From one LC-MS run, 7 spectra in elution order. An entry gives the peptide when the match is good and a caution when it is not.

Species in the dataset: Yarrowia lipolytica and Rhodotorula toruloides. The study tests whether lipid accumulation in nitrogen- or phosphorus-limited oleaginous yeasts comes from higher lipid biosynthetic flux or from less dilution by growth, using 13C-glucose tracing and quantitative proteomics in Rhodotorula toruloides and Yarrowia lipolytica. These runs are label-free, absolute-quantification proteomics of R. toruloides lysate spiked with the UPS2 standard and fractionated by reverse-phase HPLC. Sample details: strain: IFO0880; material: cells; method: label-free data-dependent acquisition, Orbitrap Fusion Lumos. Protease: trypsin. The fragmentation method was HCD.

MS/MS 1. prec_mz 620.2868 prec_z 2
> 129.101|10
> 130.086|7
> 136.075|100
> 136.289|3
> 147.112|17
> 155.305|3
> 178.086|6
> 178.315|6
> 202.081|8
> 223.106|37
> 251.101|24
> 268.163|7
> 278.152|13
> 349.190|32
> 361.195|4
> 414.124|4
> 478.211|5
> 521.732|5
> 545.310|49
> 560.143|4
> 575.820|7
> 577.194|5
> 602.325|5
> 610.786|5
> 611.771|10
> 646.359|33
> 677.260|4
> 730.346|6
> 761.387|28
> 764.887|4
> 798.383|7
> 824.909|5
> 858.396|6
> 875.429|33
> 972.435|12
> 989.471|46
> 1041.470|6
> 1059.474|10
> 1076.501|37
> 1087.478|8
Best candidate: no reliable match

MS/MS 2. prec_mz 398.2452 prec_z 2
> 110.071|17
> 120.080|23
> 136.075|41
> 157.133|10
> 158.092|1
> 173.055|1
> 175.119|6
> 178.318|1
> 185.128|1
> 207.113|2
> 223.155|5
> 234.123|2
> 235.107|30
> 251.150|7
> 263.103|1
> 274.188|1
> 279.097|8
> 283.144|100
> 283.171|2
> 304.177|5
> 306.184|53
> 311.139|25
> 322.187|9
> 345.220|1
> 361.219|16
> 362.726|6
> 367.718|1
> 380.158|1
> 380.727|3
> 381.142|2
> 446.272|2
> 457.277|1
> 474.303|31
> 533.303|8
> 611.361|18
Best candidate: ALHLSVR
Match confidence: high
Calculated mass: 794.4763 Da
Precursor error: -0.5 ppm
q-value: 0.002
Order not fixed by the main ion series: none
Ions assigned:
> 110.071|17 <Imm-H>
> 120.080|23 <none>
> 136.075|41 <none>
> 157.133|10 <a2>
> 158.092|1 <y1-NH3>
> 173.055|1 <none>
> 175.119|6 <y1>
> 178.318|1 <none>
> 185.128|1 <b2>
> 207.113|2 <none>
> 223.155|5 <LH-CO internal>
> 234.123|2 <none>
> 235.107|30 <none>
> 251.150|7 <LH internal>
> 263.103|1 <none>
> 274.188|1 <y2>
> 279.097|8 <none>
> 283.144|100 <none>
> 283.171|2 <none>
> 304.177|5 <b3-H2O>
> 306.184|53 <y5^2>
> 311.139|25 <none>
> 322.187|9 <b3>
> 345.220|1 <none>
> 361.219|16 <y3>
> 362.726|6 <y6^2>
> 367.718|1 <none>
> 380.158|1 <none>
> 380.727|3 <none>
> 381.142|2 <none>
> 446.272|2 <none>
> 457.277|1 <y4-NH3>
> 474.303|31 <y4>
> 533.303|8 <none>
> 611.361|18 <y5>

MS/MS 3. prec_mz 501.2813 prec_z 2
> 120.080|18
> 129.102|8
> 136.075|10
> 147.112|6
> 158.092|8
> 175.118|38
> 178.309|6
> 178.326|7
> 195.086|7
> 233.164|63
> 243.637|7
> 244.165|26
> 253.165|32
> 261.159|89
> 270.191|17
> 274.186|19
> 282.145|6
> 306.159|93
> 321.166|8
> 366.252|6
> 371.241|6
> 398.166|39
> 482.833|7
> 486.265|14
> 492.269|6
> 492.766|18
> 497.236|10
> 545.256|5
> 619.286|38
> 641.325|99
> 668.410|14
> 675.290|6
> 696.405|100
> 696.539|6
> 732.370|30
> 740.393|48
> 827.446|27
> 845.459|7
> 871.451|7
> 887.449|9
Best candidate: LRLPSEMR
Match confidence: medium
Ions assigned:
> 120.080|18 <none>
> 129.102|8 <none>
> 136.075|10 <none>
> 147.112|6 <none>
> 158.092|8 <y1-NH3>
> 175.118|38 <y1>
> 178.309|6 <none>
> 178.326|7 <none>
> 195.086|7 <none>
> 233.164|63 <none>
> 243.637|7 <none>
> 244.165|26 <none>
> 253.165|32 <b2-NH3>
> 261.159|89 <none>
> 270.191|17 <b2>
> 274.186|19 <none>
> 282.145|6 <none>
> 306.159|93 <y2>
> 321.166|8 <none>
> 366.252|6 <b3-NH3>
> 371.241|6 <none>
> 398.166|39 <none>
> 482.833|7 <none>
> 486.265|14 <none>
> 492.269|6 <parent-H2O^2>
> 492.766|18 <parent-NH3^2>
> 497.236|10 <none>
> 545.256|5 <none>
> 619.286|38 <y5>
> 641.325|99 <none>
> 668.410|14 <a6>
> 675.290|6 <none>
> 696.405|100 <b6>
> 696.539|6 <none>
> 732.370|30 <y6>
> 740.393|48 <none>
> 827.446|27 <b7>
> 845.459|7 <none>
> 871.451|7 <y7-NH3>
> 887.449|9 <none>

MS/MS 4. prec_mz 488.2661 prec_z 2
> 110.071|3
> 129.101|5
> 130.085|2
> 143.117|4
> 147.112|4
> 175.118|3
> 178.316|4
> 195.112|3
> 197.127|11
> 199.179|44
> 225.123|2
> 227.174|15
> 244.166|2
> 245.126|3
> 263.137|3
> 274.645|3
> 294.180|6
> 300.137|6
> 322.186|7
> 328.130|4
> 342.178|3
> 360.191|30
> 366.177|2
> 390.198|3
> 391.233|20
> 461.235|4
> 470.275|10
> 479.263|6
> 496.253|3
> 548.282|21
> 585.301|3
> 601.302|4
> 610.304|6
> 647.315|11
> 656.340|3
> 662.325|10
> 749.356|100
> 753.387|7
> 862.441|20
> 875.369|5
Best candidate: ILSNPEFR
Match confidence: fairly high
Calculated mass: 974.5185 Da
Precursor error: -0.9 ppm
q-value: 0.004
Order not fixed by the main ion series: P5-E6
Ions assigned:
> 110.071|3 <none>
> 129.101|5 <none>
> 130.085|2 <none>
> 143.117|4 <none>
> 147.112|4 <none>
> 175.118|3 <y1>
> 178.316|4 <none>
> 195.112|3 <none>
> 197.127|11 <none>
> 199.179|44 <a2>
> 225.123|2 <none>
> 227.174|15 <b2>
> 244.166|2 <none>
> 245.126|3 <none>
> 263.137|3 <none>
> 274.645|3 <y4^2>
> 294.180|6 <none>
> 300.137|6 <none>
> 322.186|7 <y2>
> 328.130|4 <none>
> 342.178|3 <none>
> 360.191|30 <none>
> 366.177|2 <y6-H2O^2>
> 390.198|3 <none>
> 391.233|20 <none>
> 461.235|4 <none>
> 470.275|10 <none>
> 479.263|6 <parent-H2O^2>
> 496.253|3 <none>
> 548.282|21 <y4>
> 585.301|3 <none>
> 601.302|4 <none>
> 610.304|6 <none>
> 647.315|11 <none>
> 656.340|3 <none>
> 662.325|10 <y5>
> 749.356|100 <y6>
> 753.387|7 <none>
> 862.441|20 <y7>
> 875.369|5 <none>

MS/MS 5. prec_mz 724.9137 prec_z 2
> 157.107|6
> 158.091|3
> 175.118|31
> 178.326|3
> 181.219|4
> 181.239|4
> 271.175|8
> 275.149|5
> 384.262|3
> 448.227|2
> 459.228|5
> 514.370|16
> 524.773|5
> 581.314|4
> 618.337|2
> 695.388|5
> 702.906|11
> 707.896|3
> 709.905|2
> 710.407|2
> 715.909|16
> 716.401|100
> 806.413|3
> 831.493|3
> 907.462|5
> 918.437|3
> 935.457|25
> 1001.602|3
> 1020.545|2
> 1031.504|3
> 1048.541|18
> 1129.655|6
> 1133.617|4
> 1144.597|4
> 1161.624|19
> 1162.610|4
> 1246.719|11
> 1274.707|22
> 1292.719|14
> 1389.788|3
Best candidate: none found

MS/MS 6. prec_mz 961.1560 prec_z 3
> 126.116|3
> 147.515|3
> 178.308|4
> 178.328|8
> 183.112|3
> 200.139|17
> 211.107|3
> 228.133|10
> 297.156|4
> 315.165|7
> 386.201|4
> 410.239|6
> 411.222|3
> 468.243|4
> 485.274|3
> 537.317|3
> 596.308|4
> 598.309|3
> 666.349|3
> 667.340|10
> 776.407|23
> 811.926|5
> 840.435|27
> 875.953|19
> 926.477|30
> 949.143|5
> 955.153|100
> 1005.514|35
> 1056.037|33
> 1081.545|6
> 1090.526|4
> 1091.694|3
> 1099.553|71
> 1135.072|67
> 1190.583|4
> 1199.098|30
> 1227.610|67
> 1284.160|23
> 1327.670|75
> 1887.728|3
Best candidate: unknown

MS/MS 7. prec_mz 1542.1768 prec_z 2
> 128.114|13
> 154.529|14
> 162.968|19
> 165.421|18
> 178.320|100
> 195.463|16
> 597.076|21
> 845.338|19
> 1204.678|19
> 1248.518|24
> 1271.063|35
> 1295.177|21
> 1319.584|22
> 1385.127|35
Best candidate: AQDPMPESPLNPNGSSAAAGAGAGTGGDDEDVK
Match confidence: low
Ions assigned:
> 128.114|13 <none>
> 154.529|14 <none>
> 162.968|19 <none>
> 165.421|18 <none>
> 178.320|100 <none>
> 195.463|16 <none>
> 597.076|21 <none>
> 845.338|19 <none>
> 1204.678|19 <none>
> 1248.518|24 <y14>
> 1271.063|35 <y28^2>
> 1295.177|21 <none>
> 1319.584|22 <y15>
> 1385.127|35 <y30^2>